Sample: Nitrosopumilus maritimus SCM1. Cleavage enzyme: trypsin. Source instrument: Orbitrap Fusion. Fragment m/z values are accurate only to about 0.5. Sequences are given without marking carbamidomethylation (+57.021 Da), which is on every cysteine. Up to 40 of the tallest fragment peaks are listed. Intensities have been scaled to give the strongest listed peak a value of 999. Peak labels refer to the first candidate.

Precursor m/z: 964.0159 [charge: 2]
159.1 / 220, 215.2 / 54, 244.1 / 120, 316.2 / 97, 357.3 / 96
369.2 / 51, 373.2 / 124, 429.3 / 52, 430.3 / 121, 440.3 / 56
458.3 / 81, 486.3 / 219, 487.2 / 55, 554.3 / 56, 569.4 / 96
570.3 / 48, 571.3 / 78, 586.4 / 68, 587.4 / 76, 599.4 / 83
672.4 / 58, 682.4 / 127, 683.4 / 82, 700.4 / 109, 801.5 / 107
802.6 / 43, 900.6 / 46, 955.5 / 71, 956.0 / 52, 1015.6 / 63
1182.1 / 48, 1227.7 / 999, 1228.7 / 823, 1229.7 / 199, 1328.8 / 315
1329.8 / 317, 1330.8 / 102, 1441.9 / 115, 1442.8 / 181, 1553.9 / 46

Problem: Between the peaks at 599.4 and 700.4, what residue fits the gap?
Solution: The separation is 101.0, consistent with threonine (T) at residue mass 101.0.

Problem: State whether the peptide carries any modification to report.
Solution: The answer is no.

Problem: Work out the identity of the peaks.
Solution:
| m/z | ion |
|---|---|
| 373.2 | y3 +LLK |
| 430.3 | y4 +G |
| 586.4 | y6 +GV |
| 801.5 | y8 +SQ |
| 900.6 | y9 +V |
| 1015.6 | y10 +D |
| 1227.7 | y12 +PD |
| 1328.8 | y13 +T |
| 1441.9 | y14 +L |
| 357.3 | b3 +LGW |
| 486.3 | b4 +E |
| 599.4 | b5 +L |
| 700.4 | b6 +T |
| 569.4 | y6-NH3 |
| 1553.9 | y15-NH3 |
| 682.4 | b6-H2O |
| 458.3 | a4 |
| 571.3 | a5 |
| 672.4 | a6 |
| 159.1 | Imm-W |
| 487.2 | b4 isotope |
| 570.3 | y6-NH3 isotope |
| 802.6 | y8 isotope |
| 1228.7 | y12 isotope |
| 1329.8 | y13 isotope |

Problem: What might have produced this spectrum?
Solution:
  LGWELTPDDVSQGVGLLK (secure, 99%)

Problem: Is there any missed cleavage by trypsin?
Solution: No missed cleavages.

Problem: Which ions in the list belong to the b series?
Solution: b3, b4, b5 and b6.

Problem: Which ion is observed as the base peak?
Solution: Assignment for m/z 1227.7: y12, i.e. the last 12 residues (PDDVSQGVGLLK), charge 1+.

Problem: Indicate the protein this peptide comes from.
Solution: Antitoxin SocA-like Panacea domain-containing protein (Nmar_1211, A9A5V2), residues 157 to 174.